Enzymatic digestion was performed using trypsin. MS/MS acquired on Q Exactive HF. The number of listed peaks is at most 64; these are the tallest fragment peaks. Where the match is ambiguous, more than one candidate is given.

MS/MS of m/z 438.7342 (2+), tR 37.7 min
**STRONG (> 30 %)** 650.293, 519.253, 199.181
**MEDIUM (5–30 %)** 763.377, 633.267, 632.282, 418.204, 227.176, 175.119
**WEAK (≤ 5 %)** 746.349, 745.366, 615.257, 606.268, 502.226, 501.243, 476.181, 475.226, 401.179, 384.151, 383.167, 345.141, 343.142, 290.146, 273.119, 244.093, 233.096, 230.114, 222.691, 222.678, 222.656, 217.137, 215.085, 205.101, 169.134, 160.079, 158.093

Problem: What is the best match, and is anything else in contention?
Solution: LLMTQDR
Match probability: 0.99
Alternatives: none

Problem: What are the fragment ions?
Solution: 158.093 [y1-NH3], 175.119 [y1], 199.181 [a2], 205.101 [MT-CO internal], 215.085 [MT-H2O internal], 227.176 [b2], 230.114 [TQ internal], 233.096 [MT internal], 244.093 [QD internal], 273.119 [y2-NH3], 290.146 [y2], 345.141 [TQD internal], 401.179 [y3-NH3], 418.204 [y3], 476.181 [MTQD internal], 501.243 [y4-H2O], 502.226 [y4-NH3], 519.253 [y4], 632.282 [y5-H2O], 633.267 [y5-NH3], 650.293 [y5], 745.366 [y6-H2O], 746.349 [y6-NH3], 763.377 [y6]

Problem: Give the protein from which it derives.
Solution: NADP-dependent oxidoreductase P1 (KK1_037410, A0A151RFT6), residues 34 to 40.